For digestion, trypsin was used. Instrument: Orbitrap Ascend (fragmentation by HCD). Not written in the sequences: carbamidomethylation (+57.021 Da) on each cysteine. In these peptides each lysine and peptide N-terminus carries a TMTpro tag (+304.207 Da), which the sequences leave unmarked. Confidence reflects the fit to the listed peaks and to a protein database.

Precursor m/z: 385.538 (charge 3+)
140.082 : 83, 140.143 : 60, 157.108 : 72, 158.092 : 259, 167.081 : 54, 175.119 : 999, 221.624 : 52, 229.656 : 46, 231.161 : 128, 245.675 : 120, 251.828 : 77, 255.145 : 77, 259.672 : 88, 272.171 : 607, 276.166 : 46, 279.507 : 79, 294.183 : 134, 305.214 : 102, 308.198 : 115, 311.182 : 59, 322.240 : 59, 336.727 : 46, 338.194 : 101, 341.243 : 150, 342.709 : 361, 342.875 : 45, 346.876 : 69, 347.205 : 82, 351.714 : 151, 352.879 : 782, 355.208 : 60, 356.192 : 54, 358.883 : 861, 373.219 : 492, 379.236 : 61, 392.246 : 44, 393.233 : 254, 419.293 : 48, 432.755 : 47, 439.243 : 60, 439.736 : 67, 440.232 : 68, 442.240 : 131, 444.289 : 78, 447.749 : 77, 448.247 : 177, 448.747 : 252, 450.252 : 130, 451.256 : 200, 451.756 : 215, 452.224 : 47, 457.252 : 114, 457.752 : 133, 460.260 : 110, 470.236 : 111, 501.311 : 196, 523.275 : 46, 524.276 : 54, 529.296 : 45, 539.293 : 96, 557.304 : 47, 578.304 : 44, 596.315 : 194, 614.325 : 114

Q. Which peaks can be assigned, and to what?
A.
* 175.12 = y1
* 276.17 = y2
* 373.22 = y3
* 231.16 = b1^2
* 259.67 = b2^2
* 308.20 = b3^2
* 157.11 = y1-H2O
* 158.09 = y1-NH3
* 355.21 = y3-H2O
* 356.19 = y3-NH3
* 442.24 = y4-H3PO4
* 221.62 = y4-H3PO4^2
* 539.29 = y5-H3PO4
* 596.32 = y6-H3PO4
* 501.31 = b2-NH3
* 342.71 = b4-H3PO4^2
* 352.88 = precursor-H3PO4^3
* 305.21 = tag ion

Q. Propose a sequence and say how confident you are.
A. RGPS[Phospho]PTR
Chance of being right: 0.99
Could also be: none found

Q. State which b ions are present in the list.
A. b1, b2 and b3.

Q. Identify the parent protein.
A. Zinc finger protein 516 (ZNF516, Q92618), residues 13 to 19.

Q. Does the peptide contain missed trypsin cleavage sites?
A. Cleavage did not occur after R1; the total is 1.